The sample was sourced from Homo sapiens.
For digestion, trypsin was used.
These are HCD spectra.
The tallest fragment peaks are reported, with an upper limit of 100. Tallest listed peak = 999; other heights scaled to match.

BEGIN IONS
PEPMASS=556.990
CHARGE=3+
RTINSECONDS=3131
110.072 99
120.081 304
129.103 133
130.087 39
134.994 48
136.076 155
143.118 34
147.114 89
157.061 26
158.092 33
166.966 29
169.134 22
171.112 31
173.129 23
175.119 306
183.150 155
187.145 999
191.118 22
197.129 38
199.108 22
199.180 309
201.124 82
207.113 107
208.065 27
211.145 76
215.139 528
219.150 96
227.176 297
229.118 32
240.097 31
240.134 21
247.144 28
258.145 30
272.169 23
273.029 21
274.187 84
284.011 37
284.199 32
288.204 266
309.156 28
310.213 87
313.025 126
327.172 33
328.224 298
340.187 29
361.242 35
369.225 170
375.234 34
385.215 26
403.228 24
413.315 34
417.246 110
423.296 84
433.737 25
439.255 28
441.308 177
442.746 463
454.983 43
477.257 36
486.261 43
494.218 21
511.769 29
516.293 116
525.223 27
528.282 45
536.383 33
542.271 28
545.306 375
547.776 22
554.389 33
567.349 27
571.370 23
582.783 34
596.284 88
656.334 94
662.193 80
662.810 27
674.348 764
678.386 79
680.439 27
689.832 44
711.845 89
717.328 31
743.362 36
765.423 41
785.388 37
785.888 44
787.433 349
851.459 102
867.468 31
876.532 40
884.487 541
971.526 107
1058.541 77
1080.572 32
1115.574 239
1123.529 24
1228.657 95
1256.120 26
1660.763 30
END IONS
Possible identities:
#1 TIILLGSSPLEQEIR - 99%
Modified residues: none; Molecular formula: C74H129N19O24; Theoretical neutral mass: 1667.9458 Da; Matched intensity: 69%; Cleavages seen: 13 of 14; Species: Homo sapiens
Annotation:
m/z 143.118: int. LG-28
m/z 158.092: y1-17
m/z 171.112: int. LG
m/z 175.119: y1
m/z 183.150: int. PL-28
m/z 187.145: a2
m/z 197.129: b2-18
m/z 199.180: int. II-28
m/z 211.145: int. PL
m/z 215.139: b2
m/z 227.176: int. II
m/z 240.134: int. LGS-18
m/z 258.145: int. LGS
m/z 284.199: int. LLG
m/z 288.204: y2
m/z 310.213: b3-18
m/z 328.224: b3
m/z 340.187: int. PLE
m/z 385.215: y6-18^2
m/z 413.315: a4
m/z 417.246: y3
m/z 423.296: b4-18
m/z 433.737: y7-18^2
m/z 441.308: b4
m/z 442.746: y7^2
m/z 477.257: y8-18^2
m/z 486.261: y8^2
m/z 528.282: y4-17
m/z 536.383: b5-18
m/z 545.306: y4
m/z 554.389: b5
m/z 656.334: y5-18
m/z 674.348: y5
m/z 680.439: b7-18
m/z 787.433: y6
m/z 884.487: y7
m/z 971.526: y8
m/z 1058.541: y9
m/z 1115.574: y10
m/z 1228.657: y11